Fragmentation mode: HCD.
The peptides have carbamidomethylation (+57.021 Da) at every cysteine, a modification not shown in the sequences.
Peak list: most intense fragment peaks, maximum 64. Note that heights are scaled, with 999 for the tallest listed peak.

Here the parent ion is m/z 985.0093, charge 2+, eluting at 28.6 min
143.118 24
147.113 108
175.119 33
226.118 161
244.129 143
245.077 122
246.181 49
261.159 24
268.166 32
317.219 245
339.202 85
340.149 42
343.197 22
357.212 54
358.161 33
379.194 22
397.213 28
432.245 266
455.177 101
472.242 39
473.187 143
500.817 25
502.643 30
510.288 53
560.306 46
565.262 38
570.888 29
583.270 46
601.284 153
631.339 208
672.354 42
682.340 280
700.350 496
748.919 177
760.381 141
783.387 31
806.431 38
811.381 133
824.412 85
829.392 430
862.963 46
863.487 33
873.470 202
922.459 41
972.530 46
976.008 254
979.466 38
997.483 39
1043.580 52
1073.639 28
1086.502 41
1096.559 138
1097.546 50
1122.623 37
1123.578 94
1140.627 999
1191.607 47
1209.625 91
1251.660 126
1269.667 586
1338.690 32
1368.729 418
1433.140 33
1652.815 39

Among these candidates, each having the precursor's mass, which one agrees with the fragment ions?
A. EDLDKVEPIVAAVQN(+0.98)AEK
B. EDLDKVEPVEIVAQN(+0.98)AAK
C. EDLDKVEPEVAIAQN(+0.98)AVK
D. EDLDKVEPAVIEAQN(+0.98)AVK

Option D. b and y ions that find a matching peak: 16 for A, 14 for B, 21 for C and 27 for D.

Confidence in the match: 0.98
Fragment annotation: 147.113 is y1+, 244.129 is internal DK, 245.077 is b2+, 246.181 is y2+, 268.166 is internal PAV, 317.219 is y3+, 340.149 is b3-H2O+, 343.197 is internal DKV, 357.212 is internal LDK, 358.161 is b3+, 432.245 is y4+, 455.177 is b4-H2O+, 472.242 is internal DLDK, 473.187 is b4+, 510.288 is internal PAVIE, 560.306 is y5+, 583.270 is b5-H2O+, 601.284 is b5+, 631.339 is y6+, 672.354 is a6+, 682.340 is b6-H2O+, 700.350 is b6+, 748.919 is y14++, 760.381 is y7+, 806.431 is y15++, 811.381 is b7-H2O+, 829.392 is b7+, 862.963 is y16++, 873.470 is y8+, 972.530 is y9+, 976.008 is prec-H2O++, 979.466 is b9-H2O+, 997.483 is b9+, 1043.580 is y10+, 1096.559 is b10+, 1122.623 is y11-H2O+, 1140.627 is y11+, 1191.607 is b11-H2O+, 1209.625 is b11+, 1251.660 is y12-H2O+, 1269.667 is y12+, 1338.690 is b12+, 1368.729 is y13+, 1652.815 is b15+